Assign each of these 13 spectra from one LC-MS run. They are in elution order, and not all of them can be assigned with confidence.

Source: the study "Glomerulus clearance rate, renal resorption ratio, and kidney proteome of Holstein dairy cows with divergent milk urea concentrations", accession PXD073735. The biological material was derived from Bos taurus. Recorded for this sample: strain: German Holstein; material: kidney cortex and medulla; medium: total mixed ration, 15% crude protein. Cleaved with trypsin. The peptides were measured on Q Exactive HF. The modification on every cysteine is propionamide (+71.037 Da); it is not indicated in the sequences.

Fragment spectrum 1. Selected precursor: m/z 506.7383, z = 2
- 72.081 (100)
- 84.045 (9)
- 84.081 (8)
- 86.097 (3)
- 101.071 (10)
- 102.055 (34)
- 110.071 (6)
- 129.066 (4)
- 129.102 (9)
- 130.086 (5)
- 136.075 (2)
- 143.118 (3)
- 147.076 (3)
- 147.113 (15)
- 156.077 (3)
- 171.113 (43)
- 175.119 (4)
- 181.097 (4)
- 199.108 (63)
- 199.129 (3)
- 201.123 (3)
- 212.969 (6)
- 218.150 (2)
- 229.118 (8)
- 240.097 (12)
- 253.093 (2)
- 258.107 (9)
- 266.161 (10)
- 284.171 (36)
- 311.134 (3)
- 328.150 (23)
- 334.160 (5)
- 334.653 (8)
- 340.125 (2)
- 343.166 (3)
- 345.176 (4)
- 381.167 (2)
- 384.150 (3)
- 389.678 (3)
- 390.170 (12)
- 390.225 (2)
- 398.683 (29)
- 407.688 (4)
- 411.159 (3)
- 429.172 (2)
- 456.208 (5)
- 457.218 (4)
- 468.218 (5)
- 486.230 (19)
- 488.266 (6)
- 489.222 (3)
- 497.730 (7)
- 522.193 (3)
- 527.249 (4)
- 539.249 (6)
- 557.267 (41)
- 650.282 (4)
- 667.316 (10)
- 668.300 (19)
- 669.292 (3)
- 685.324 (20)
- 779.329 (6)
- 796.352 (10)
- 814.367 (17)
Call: (+27.99)-AVEQASDHK 0.90
Ions assigned:
- 72.081 (100) immonium V
- 84.045 (9) immonium E-H2O
- 84.081 (8) immonium K-NH3
- 86.097 (3) ?
- 101.071 (10) immonium Q
- 102.055 (34) immonium E
- 110.071 (6) immonium H
- 129.066 (4) ?
- 129.102 (9) y1-H2O+
- 130.086 (5) y1-NH3+
- 136.075 (2) ?
- 143.118 (3) ?
- 147.076 (3) ?
- 147.113 (15) y1+
- 156.077 (3) ?
- 171.113 (43) a2+
- 175.119 (4) ?
- 181.097 (4) b2-H2O+
- 199.108 (63) b2+
- 199.129 (3) ?
- 201.123 (3) internal VE-CO
- 212.969 (6) ?
- 218.150 (2) ?
- 229.118 (8) internal VE
- 240.097 (12) internal EQ-H2O
- 253.093 (2) internal DH
- 258.107 (9) internal EQ
- 266.161 (10) y2-H2O+
- 284.171 (36) y2+
- 311.134 (3) ?
- 328.150 (23) b3+
- 334.160 (5) y6-H2O++
- 334.653 (8) y6-NH3++
- 340.125 (2) internal SDH
- 343.166 (3) y6++
- 345.176 (4) ?
- 381.167 (2) ?
- 384.150 (3) ?
- 389.678 (3) ?
- 390.170 (12) ?
- 390.225 (2) ?
- 398.683 (29) y7-H2O++
- 407.688 (4) y7++
- 411.159 (3) internal ASDH
- 429.172 (2) ?
- 456.208 (5) b4+
- 457.218 (4) y8++
- 468.218 (5) y4-H2O+
- 486.230 (19) y4+
- 488.266 (6) ?
- 489.222 (3) ?
- 497.730 (7) prec-H2O++
- 522.193 (3) ?
- 527.249 (4) b5+
- 539.249 (6) ?
- 557.267 (41) y5+
- 650.282 (4) ?
- 667.316 (10) y6-H2O+
- 668.300 (19) y6-NH3+
- 669.292 (3) ?
- 685.324 (20) y6+
- 779.329 (6) ?
- 796.352 (10) y7-H2O+
- 814.367 (17) y7+

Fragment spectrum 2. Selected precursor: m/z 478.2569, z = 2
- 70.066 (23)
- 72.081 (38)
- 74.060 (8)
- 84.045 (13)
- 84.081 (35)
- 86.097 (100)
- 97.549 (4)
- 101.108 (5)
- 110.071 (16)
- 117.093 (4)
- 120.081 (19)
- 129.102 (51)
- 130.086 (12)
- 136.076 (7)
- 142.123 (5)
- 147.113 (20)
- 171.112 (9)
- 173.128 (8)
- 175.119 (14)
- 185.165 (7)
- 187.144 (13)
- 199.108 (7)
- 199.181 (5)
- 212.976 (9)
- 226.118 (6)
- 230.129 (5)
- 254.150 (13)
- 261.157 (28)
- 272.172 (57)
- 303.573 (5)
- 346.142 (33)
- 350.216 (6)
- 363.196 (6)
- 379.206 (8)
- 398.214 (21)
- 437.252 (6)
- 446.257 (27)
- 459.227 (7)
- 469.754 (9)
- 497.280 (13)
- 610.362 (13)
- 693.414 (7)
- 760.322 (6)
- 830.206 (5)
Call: (+27.99)-GLM(+15.99)LVHNK 0.85
Ions assigned:
- 70.066 (23) ?
- 72.081 (38) immonium V
- 74.060 (8) ?
- 84.045 (13) ?
- 84.081 (35) immonium K-NH3
- 86.097 (100) immonium L/I
- 97.549 (4) ?
- 101.108 (5) immonium K
- 110.071 (16) immonium H
- 117.093 (4) ?
- 120.081 (19) ?
- 129.102 (51) y1-H2O+
- 130.086 (12) y1-NH3+
- 136.076 (7) ?
- 142.123 (5) ?
- 147.113 (20) y1+
- 171.112 (9) a2+
- 173.128 (8) ?
- 175.119 (14) ?
- 185.165 (7) ?
- 187.144 (13) ?
- 199.108 (7) b2+
- 199.181 (5) ?
- 212.976 (9) ?
- 226.118 (6) ?
- 230.129 (5) ?
- 254.150 (13) ?
- 261.157 (28) y2+
- 272.172 (57) ?
- 303.573 (5) ?
- 346.142 (33) b3+
- 350.216 (6) internal LVH
- 363.196 (6) ?
- 379.206 (8) y6++
- 398.214 (21) y3+
- 437.252 (6) ?
- 446.257 (27) prec-CH4SO++
- 459.227 (7) b4+
- 469.754 (9) ?
- 497.280 (13) y4+
- 610.362 (13) y5+
- 693.414 (7) ?
- 760.322 (6) ?
- 830.206 (5) ?

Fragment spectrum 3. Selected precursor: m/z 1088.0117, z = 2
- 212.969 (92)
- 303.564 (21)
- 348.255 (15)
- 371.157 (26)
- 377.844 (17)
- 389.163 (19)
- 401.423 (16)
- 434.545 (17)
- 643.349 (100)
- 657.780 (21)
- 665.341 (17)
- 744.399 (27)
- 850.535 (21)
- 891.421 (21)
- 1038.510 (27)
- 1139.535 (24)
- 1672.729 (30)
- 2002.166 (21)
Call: ATSEIYQNQTFM(+15.99)TPGSNLR via the M+1 peak 0.85
Ions assigned:
- 212.969 (92) ?
- 303.564 (21) ?
- 348.255 (15) ?
- 371.157 (26) b4-H2O+
- 377.844 (17) ?
- 389.163 (19) b4+
- 401.423 (16) ?
- 434.545 (17) ?
- 643.349 (100) y6+
- 657.780 (21) ?
- 665.341 (17) ?
- 744.399 (27) y7+
- 850.535 (21) ?
- 891.421 (21) y8+
- 1038.510 (27) y9+
- 1139.535 (24) y10+
- 1672.729 (30) ?
- 2002.166 (21) ?

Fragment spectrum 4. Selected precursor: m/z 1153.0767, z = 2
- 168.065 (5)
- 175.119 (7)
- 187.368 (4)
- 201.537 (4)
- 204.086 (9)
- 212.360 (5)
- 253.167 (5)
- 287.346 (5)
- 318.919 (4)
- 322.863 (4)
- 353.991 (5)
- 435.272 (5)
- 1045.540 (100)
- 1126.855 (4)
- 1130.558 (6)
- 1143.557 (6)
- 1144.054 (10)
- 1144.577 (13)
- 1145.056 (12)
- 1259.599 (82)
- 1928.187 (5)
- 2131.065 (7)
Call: IRENMTALQSDPQQQELFR via the M+1 peak 0.60
Ions assigned:
- 168.065 (5) ?
- 175.119 (7) y1+
- 187.368 (4) ?
- 201.537 (4) ?
- 204.086 (9) ?
- 212.360 (5) ?
- 253.167 (5) b2-NH3+
- 287.346 (5) ?
- 318.919 (4) ?
- 322.863 (4) ?
- 353.991 (5) ?
- 435.272 (5) y3+
- 1045.540 (100) y8+
- 1126.855 (4) ?
- 1130.558 (6) ?
- 1143.557 (6) prec-H2O++
- 1144.054 (10) prec-NH3++
- 1144.577 (13) b10+
- 1145.056 (12) ?
- 1259.599 (82) b11+
- 1928.187 (5) ?
- 2131.065 (7) ?

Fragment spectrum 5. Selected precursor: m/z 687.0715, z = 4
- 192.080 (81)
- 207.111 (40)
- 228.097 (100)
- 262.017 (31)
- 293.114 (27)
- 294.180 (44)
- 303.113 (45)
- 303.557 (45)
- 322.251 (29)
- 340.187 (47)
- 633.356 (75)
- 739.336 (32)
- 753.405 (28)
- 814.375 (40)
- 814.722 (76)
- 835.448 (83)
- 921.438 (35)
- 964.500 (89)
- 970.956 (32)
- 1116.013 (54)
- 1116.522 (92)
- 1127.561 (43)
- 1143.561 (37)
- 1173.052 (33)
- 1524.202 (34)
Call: CQPIEFDATGNRDYAKDDPLEFK via the M+2 peak 0.45 or CQPIEFDATGN(+0.98)RDYAKDDPLEFK via the M+1 peak 0.15
The extra dalton could be deamidation or an isotope peak.
Ions assigned under the best match:
- 192.080 (81) ?
- 207.111 (40) ?
- 228.097 (100) ?
- 262.017 (31) ?
- 293.114 (27) ?
- 294.180 (44) y2+
- 303.113 (45) b2+
- 303.557 (45) ?
- 322.251 (29) ?
- 340.187 (47) ?
- 633.356 (75) y5+
- 739.336 (32) ?
- 753.405 (28) ?
- 814.375 (40) ?
- 814.722 (76) ?
- 835.448 (83) ?
- 921.438 (35) ?
- 964.500 (89) ?
- 970.956 (32) ?
- 1116.013 (54) y19++
- 1116.522 (92) y19++ isotope
- 1127.561 (43) ?
- 1143.561 (37) ?
- 1173.052 (33) ?
- 1524.202 (34) ?

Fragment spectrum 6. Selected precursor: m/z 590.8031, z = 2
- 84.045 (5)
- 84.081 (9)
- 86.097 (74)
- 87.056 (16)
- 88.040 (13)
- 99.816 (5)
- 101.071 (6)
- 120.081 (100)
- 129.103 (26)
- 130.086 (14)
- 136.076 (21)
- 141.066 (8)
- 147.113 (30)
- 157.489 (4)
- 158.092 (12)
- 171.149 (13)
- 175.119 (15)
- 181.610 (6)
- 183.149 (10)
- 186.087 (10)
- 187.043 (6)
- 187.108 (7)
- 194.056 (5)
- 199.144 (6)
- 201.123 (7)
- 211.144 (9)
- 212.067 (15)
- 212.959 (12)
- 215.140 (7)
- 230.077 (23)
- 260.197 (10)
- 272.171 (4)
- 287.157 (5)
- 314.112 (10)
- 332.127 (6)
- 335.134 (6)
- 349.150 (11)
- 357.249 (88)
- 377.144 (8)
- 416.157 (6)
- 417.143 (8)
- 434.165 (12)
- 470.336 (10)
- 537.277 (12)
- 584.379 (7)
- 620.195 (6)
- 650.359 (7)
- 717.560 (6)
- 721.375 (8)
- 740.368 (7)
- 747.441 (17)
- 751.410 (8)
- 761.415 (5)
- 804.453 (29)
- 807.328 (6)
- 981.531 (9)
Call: (+27.99)-SNFGYNIPLK 0.90
Ions assigned:
- 84.045 (5) ?
- 84.081 (9) immonium K-NH3
- 86.097 (74) immonium L/I
- 87.056 (16) immonium N
- 88.040 (13) a1+
- 99.816 (5) ?
- 101.071 (6) ?
- 120.081 (100) immonium F
- 129.103 (26) y1-H2O+
- 130.086 (14) y1-NH3+
- 136.076 (21) immonium Y
- 141.066 (8) ?
- 147.113 (30) y1+
- 157.489 (4) ?
- 158.092 (12) ?
- 171.149 (13) ?
- 175.119 (15) ?
- 181.610 (6) ?
- 183.149 (10) internal IP-CO
- 186.087 (10) ?
- 187.043 (6) ?
- 187.108 (7) ?
- 194.056 (5) ?
- 199.144 (6) ?
- 201.123 (7) ?
- 211.144 (9) internal IP
- 212.067 (15) b2-H2O+
- 212.959 (12) ?
- 215.140 (7) ?
- 230.077 (23) b2+
- 260.197 (10) y2+
- 272.171 (4) ?
- 287.157 (5) ?
- 314.112 (10) ?
- 332.127 (6) ?
- 335.134 (6) internal GYN
- 349.150 (11) a3+
- 357.249 (88) y3+
- 377.144 (8) b3+
- 416.157 (6) b4-H2O+
- 417.143 (8) b4-NH3+
- 434.165 (12) b4+
- 470.336 (10) y4+
- 537.277 (12) ?
- 584.379 (7) y5+
- 620.195 (6) ?
- 650.359 (7) ?
- 717.560 (6) ?
- 721.375 (8) ?
- 740.368 (7) ?
- 747.441 (17) y6+
- 751.410 (8) ?
- 761.415 (5) ?
- 804.453 (29) y7+
- 807.328 (6) b7-NH3+
- 981.531 (9) ?

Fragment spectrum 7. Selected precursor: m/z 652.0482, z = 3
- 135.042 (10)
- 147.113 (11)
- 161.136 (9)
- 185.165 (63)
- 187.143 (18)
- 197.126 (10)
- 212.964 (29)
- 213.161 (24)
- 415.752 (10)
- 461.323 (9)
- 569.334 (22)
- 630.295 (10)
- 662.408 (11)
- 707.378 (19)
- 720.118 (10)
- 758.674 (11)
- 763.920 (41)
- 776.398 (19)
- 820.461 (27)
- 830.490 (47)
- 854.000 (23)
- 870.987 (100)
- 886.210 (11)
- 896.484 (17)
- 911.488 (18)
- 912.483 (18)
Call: LVTLLNRPTDPAGLAVFR via the M+1 peak 0.90
Ions assigned:
- 135.042 (10) ?
- 147.113 (11) ?
- 161.136 (9) ?
- 185.165 (63) a2+
- 187.143 (18) ?
- 197.126 (10) ?
- 212.964 (29) ?
- 213.161 (24) b2+
- 415.752 (10) y8++
- 461.323 (9) ?
- 569.334 (22) ?
- 630.295 (10) ?
- 662.408 (11) y6+
- 707.378 (19) y13++
- 720.118 (10) ?
- 758.674 (11) ?
- 763.920 (41) y14++
- 776.398 (19) ?
- 820.461 (27) y15++
- 830.490 (47) y8+
- 854.000 (23) ?
- 870.987 (100) y16++
- 886.210 (11) ?
- 896.484 (17) ?
- 911.488 (18) ?
- 912.483 (18) ?

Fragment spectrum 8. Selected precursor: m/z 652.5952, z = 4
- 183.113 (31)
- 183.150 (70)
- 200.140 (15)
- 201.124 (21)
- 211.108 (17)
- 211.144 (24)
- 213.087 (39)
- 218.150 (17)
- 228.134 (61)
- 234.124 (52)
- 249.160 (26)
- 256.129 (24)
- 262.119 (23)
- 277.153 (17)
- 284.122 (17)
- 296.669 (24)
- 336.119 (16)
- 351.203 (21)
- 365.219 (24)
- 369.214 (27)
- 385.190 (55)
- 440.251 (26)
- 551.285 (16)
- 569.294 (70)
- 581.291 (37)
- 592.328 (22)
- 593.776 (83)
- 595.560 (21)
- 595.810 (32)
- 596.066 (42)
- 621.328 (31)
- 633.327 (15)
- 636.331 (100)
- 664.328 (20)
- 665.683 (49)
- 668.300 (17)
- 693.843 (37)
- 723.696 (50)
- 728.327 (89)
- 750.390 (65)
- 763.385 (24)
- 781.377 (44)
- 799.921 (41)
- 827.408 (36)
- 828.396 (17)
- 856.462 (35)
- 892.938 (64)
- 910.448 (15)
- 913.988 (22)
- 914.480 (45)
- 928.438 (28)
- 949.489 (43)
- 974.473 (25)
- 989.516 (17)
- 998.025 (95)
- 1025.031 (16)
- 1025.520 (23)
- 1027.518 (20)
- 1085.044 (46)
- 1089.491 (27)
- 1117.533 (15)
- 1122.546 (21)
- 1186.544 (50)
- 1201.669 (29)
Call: INPICPADLVIDHSIQVDFNRR via the M+1 peak 0.99
Ions assigned:
- 183.113 (31) ?
- 183.150 (70) ?
- 200.140 (15) a2+
- 201.124 (21) ?
- 211.108 (17) b2-NH3+
- 211.144 (24) ?
- 213.087 (39) ?
- 218.150 (17) ?
- 228.134 (61) b2+
- 234.124 (52) ?
- 249.160 (26) ?
- 256.129 (24) ?
- 262.119 (23) ?
- 277.153 (17) ?
- 284.122 (17) internal PAD
- 296.669 (24) y4++
- 336.119 (16) ?
- 351.203 (21) ?
- 365.219 (24) ?
- 369.214 (27) ?
- 385.190 (55) internal PIC
- 440.251 (26) ?
- 551.285 (16) ?
- 569.294 (70) ?
- 581.291 (37) ?
- 592.328 (22) y4+
- 593.776 (83) ?
- 595.560 (21) y20++++
- 595.810 (32) y20++++ isotope
- 596.066 (42) y20++++ 2nd isotope
- 621.328 (31) ?
- 633.327 (15) y16+++
- 636.331 (100) y10++
- 664.328 (20) ?
- 665.683 (49) y17+++
- 668.300 (17) internal PICPAD
- 693.843 (37) y11++
- 723.696 (50) y18+++
- 728.327 (89) ?
- 750.390 (65) y12++
- 763.385 (24) b7-NH3+
- 781.377 (44) ?
- 799.921 (41) y13++
- 827.408 (36) ?
- 828.396 (17) ?
- 856.462 (35) y14++
- 892.938 (64) ?
- 910.448 (15) ?
- 913.988 (22) y15++
- 914.480 (45) ?
- 928.438 (28) ?
- 949.489 (43) y16++
- 974.473 (25) ?
- 989.516 (17) y17-NH3++
- 998.025 (95) y17++
- 1025.031 (16) ?
- 1025.520 (23) ?
- 1027.518 (20) ?
- 1085.044 (46) y18++
- 1089.491 (27) ?
- 1117.533 (15) ?
- 1122.546 (21) ?
- 1186.544 (50) ?
- 1201.669 (29) ?

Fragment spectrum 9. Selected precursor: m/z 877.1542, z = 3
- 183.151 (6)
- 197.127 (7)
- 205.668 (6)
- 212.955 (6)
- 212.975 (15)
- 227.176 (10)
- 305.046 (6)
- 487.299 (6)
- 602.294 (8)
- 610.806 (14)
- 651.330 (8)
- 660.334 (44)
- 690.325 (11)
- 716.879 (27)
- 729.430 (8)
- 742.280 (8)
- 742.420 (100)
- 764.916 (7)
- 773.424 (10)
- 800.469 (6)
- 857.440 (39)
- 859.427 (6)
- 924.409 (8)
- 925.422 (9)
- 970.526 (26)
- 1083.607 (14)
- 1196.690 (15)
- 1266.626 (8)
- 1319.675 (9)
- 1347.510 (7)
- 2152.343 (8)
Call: GQVVLHEQQSNVILLLDPASQALR via the M+1 peak 0.90
Ions assigned:
- 183.151 (6) ?
- 197.127 (7) ?
- 205.668 (6) ?
- 212.955 (6) ?
- 212.975 (15) ?
- 227.176 (10) internal IL
- 305.046 (6) ?
- 487.299 (6) y4+
- 602.294 (8) b11-NH3++
- 610.806 (14) b11++
- 651.330 (8) b12-H2O++
- 660.334 (44) b12++
- 690.325 (11) ?
- 716.879 (27) b13++
- 729.430 (8) ?
- 742.280 (8) ?
- 742.420 (100) y7+
- 764.916 (7) b14-NH3++
- 773.424 (10) b14++
- 800.469 (6) ?
- 857.440 (39) y8+
- 859.427 (6) ?
- 924.409 (8) ?
- 925.422 (9) ?
- 970.526 (26) y9+
- 1083.607 (14) y10+
- 1196.690 (15) y11+
- 1266.626 (8) ?
- 1319.675 (9) b12+
- 1347.510 (7) ?
- 2152.343 (8) ?

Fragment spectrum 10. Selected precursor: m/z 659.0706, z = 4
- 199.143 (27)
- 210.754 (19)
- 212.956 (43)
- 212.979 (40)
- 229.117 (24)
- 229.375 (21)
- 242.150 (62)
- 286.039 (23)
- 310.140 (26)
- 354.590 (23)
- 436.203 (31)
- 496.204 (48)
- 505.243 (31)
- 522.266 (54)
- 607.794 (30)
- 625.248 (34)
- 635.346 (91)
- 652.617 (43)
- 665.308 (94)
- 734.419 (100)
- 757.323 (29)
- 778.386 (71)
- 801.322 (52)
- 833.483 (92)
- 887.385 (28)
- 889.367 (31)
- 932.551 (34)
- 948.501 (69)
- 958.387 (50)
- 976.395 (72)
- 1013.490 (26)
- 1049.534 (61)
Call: IYSHDGTDSPPDADEVVVVLNNFK via the M+2 peak 0.90
Ions assigned:
- 199.143 (27) ?
- 210.754 (19) ?
- 212.956 (43) ?
- 212.979 (40) ?
- 229.117 (24) ?
- 229.375 (21) ?
- 242.150 (62) ?
- 286.039 (23) ?
- 310.140 (26) internal PPD
- 354.590 (23) ?
- 436.203 (31) ?
- 496.204 (48) internal PPDAD
- 505.243 (31) y4-NH3+
- 522.266 (54) y4+
- 607.794 (30) ?
- 625.248 (34) ?
- 635.346 (91) y5+
- 652.617 (43) ?
- 665.308 (94) ?
- 734.419 (100) y6+
- 757.323 (29) ?
- 778.386 (71) ?
- 801.322 (52) ?
- 833.483 (92) y7+
- 887.385 (28) ?
- 889.367 (31) b8+
- 932.551 (34) y8+
- 948.501 (69) ?
- 958.387 (50) b9-H2O+
- 976.395 (72) b9+
- 1013.490 (26) ?
- 1049.534 (61) ?

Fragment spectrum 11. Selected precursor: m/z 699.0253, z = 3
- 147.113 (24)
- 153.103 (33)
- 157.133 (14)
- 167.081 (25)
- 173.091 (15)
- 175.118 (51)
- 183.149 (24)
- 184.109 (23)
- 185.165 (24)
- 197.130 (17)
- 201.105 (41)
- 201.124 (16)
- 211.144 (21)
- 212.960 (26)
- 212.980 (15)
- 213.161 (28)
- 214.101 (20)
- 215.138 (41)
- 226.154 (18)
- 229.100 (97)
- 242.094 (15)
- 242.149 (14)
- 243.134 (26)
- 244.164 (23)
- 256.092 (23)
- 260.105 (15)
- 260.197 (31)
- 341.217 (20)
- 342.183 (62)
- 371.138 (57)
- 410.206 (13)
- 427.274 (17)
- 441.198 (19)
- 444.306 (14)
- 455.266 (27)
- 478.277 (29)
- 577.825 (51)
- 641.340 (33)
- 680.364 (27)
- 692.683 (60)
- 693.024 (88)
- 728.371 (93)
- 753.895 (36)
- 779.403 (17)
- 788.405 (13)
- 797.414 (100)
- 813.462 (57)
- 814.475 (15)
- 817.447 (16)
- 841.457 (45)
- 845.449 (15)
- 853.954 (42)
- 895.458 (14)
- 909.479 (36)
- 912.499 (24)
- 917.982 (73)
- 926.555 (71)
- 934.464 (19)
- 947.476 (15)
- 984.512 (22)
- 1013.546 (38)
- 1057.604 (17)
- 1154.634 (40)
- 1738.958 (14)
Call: QMQLSFTSLEQELDRLR via the M+1 peak 0.90
Ions assigned:
- 147.113 (24) ?
- 153.103 (33) ?
- 157.133 (14) ?
- 167.081 (25) ?
- 173.091 (15) ?
- 175.118 (51) y1+
- 183.149 (24) ?
- 184.109 (23) ?
- 185.165 (24) ?
- 197.130 (17) ?
- 201.105 (41) ?
- 201.124 (16) ?
- 211.144 (21) ?
- 212.960 (26) ?
- 212.980 (15) ?
- 213.161 (28) ?
- 214.101 (20) ?
- 215.138 (41) ?
- 226.154 (18) ?
- 229.100 (97) ?
- 242.094 (15) b2-H2O+
- 242.149 (14) ?
- 243.134 (26) ?
- 244.164 (23) ?
- 256.092 (23) ?
- 260.105 (15) b2+
- 260.197 (31) ?
- 341.217 (20) ?
- 342.183 (62) ?
- 371.138 (57) b3-NH3+
- 410.206 (13) ?
- 427.274 (17) y3-NH3+
- 441.198 (19) ?
- 444.306 (14) y3+
- 455.266 (27) ?
- 478.277 (29) ?
- 577.825 (51) ?
- 641.340 (33) ?
- 680.364 (27) y11++
- 692.683 (60) prec-H2O+++
- 693.024 (88) ?
- 728.371 (93) ?
- 753.895 (36) y12++
- 779.403 (17) ?
- 788.405 (13) y13-H2O++
- 797.414 (100) y13++
- 813.462 (57) ?
- 814.475 (15) ?
- 817.447 (16) ?
- 841.457 (45) ?
- 845.449 (15) y14-NH3++
- 853.954 (42) y14++
- 895.458 (14) ?
- 909.479 (36) ?
- 912.499 (24) ?
- 917.982 (73) y15++
- 926.555 (71) ?
- 934.464 (19) ?
- 947.476 (15) ?
- 984.512 (22) ?
- 1013.546 (38) ?
- 1057.604 (17) ?
- 1154.634 (40) ?
- 1738.958 (14) ?

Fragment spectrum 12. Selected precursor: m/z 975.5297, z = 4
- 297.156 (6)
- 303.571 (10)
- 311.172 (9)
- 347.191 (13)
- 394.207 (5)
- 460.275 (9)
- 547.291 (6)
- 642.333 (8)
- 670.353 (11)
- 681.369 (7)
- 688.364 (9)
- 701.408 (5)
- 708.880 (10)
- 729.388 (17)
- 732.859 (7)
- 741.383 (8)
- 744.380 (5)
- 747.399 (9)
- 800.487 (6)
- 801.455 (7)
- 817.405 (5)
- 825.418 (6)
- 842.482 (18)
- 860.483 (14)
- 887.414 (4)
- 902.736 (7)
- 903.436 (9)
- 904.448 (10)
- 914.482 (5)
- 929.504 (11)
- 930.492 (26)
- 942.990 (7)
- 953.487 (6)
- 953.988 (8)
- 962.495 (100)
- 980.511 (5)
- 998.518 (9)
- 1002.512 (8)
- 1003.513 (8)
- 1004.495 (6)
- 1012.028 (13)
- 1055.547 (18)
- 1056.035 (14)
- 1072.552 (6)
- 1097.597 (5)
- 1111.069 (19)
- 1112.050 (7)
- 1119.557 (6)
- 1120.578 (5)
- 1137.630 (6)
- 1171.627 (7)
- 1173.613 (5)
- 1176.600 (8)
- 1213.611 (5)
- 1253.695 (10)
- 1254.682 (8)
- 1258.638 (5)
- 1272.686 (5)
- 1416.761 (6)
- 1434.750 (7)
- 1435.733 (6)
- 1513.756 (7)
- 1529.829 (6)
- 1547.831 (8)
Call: ALGTGFSIIPVGGTYLIQSVPAELNM(+15.99)DHTVVLQLAEK via the M+1 peak 0.85
Ions assigned:
- 297.156 (6) ?
- 303.571 (10) ?
- 311.172 (9) internal PVGG
- 347.191 (13) y3+
- 394.207 (5) ?
- 460.275 (9) y4+
- 547.291 (6) b6+
- 642.333 (8) ?
- 670.353 (11) ?
- 681.369 (7) ?
- 688.364 (9) ?
- 701.408 (5) y6+
- 708.880 (10) ?
- 729.388 (17) b8-H2O+
- 732.859 (7) ?
- 741.383 (8) ?
- 744.380 (5) ?
- 747.399 (9) b8+
- 800.487 (6) y7+
- 801.455 (7) ?
- 817.405 (5) ?
- 825.418 (6) ?
- 842.482 (18) b9-H2O+
- 860.483 (14) b9+
- 887.414 (4) ?
- 902.736 (7) ?
- 903.436 (9) ?
- 904.448 (10) ?
- 914.482 (5) ?
- 929.504 (11) ?
- 930.492 (26) y17-CH4SO++
- 942.990 (7) ?
- 953.487 (6) y17-H2O++
- 953.988 (8) y17-NH3++
- 962.495 (100) y17++
- 980.511 (5) ?
- 998.518 (9) ?
- 1002.512 (8) ?
- 1003.513 (8) y18-NH3++
- 1004.495 (6) ?
- 1012.028 (13) y18++
- 1055.547 (18) y19++
- 1056.035 (14) ?
- 1072.552 (6) ?
- 1097.597 (5) ?
- 1111.069 (19) y20-NH3++
- 1112.050 (7) ?
- 1119.557 (6) y20++
- 1120.578 (5) ?
- 1137.630 (6) ?
- 1171.627 (7) ?
- 1173.613 (5) ?
- 1176.600 (8) ?
- 1213.611 (5) ?
- 1253.695 (10) b14-H2O+
- 1254.682 (8) ?
- 1258.638 (5) ?
- 1272.686 (5) ?
- 1416.761 (6) b15-H2O+
- 1434.750 (7) b15+
- 1435.733 (6) ?
- 1513.756 (7) y13+
- 1529.829 (6) b16-H2O+
- 1547.831 (8) b16+

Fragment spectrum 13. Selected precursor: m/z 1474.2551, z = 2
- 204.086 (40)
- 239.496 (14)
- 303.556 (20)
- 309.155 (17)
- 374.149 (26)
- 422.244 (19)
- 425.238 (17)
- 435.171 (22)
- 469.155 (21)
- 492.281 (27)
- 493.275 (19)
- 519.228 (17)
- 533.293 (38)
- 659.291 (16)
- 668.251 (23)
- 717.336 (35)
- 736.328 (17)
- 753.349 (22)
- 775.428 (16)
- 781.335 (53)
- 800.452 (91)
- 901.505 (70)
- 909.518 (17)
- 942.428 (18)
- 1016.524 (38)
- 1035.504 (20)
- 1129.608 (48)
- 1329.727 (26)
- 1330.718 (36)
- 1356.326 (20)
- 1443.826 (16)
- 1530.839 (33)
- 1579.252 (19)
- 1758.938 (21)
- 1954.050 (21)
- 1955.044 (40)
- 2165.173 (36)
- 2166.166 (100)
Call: FM(+15.99)CAQLPNPVLDSISIIDTPGILSGEK via the M+2 peak 0.90
Ions assigned:
- 204.086 (40) ?
- 239.496 (14) ?
- 303.556 (20) ?
- 309.155 (17) internal PNP
- 374.149 (26) internal CAQ
- 422.244 (19) ?
- 425.238 (17) internal PVLD
- 435.171 (22) ?
- 469.155 (21) b3+
- 492.281 (27) ?
- 493.275 (19) ?
- 519.228 (17) ?
- 533.293 (38) y5+
- 659.291 (16) ?
- 668.251 (23) b5+
- 717.336 (35) b6-CH4SO+
- 736.328 (17) ?
- 753.349 (22) ?
- 775.428 (16) ?
- 781.335 (53) b6+
- 800.452 (91) y8+
- 901.505 (70) y9+
- 909.518 (17) ?
- 942.428 (18) ?
- 1016.524 (38) y10+
- 1035.504 (20) ?
- 1129.608 (48) y11+
- 1329.727 (26) y13+
- 1330.718 (36) ?
- 1356.326 (20) ?
- 1443.826 (16) ?
- 1530.839 (33) ?
- 1579.252 (19) ?
- 1758.938 (21) ?
- 1954.050 (21) y19+
- 1955.044 (40) y19+ isotope
- 2165.173 (36) y21+
- 2166.166 (100) y21+ isotope